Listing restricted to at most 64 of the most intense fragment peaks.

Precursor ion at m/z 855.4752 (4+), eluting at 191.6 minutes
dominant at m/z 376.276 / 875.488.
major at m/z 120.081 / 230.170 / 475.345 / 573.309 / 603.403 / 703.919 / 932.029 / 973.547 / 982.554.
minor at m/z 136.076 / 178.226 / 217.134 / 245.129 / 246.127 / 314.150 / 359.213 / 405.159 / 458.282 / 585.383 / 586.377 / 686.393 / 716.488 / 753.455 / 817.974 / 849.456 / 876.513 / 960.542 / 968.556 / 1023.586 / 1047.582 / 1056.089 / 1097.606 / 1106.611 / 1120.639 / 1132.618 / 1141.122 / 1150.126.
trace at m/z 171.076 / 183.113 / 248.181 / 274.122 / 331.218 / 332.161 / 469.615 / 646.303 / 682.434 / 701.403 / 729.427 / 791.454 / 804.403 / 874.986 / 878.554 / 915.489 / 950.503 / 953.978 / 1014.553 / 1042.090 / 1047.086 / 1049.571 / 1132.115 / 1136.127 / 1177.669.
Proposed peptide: (+229.16)-EVDIYTVK(+229.16)VEDLTFTSPFC(+57.02)LQVK(+229.16) [confident, 99%]
Modifications: a TMT 6/10/11-plex tag on the N-terminus, a TMT 6/10/11-plex tag on K8, carbamidomethylation on C19 and a TMT 6/10/11-plex tag on K23
Error: +0.1 ppm
Matched intensity: 84%
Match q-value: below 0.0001
Species: Mus musculus
Observed mass: 3417.872 Da
Order not fixed by the main ion series: none
Peak assignments: 376.28 is y1; 475.35 is y2; 603.40 is y3; 716.49 is y4; 876.51 is y5; 1023.59 is y6; 1120.64 is y7; 359.21 is b1; 458.28 is b2; 573.31 is b3; 686.39 is b4; 849.46 is b5; 950.50 is b6; 1049.57 is b7; 703.92 is b8(2+); 753.46 is b9(2+); 817.97 is b10(2+); 875.49 is b11(2+); 932.03 is b12(2+); 982.55 is b13(2+); 1056.09 is b14(2+); 1106.61 is b15(2+); 1150.13 is b16(2+); 586.38 is y3-NH3; 973.55 is b13-H2O(2+); 1047.09 is b14-H2O(2+); 1047.58 is b14-NH3(2+); 1097.61 is b15-H2O(2+); 1141.12 is b16-H2O(2+); 331.22 is a1; 217.13 is PF-CO internal; 245.13 is PF internal; 246.13 is C(+57.02)L-CO internal; 274.12 is C(+57.02)L internal; 314.15 is SPF-H2O internal; 332.16 is SPF internal; 405.16 is PFC(+57.02) internal; 646.30 is PFC(+57.02)LQ internal; 701.40 is K(+229.16)VED internal; 120.08 is immonium F; 136.08 is immonium Y; 230.17 is intact tag

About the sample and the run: The sample was taken from Mus musculus. Conditions of this sample: strain: mouse embryonic fibroblasts; material: cells; medium: 25 mM glucose medium; extract: Fe-NTA phosphopeptide enrichment; mixed genotypes: IRE1 knockout and IRE1 knockout with IRE1-HA re-expression. The digesting enzyme was trypsin. Which instrument and fragmentation? Orbitrap Fusion Lumos and HCD.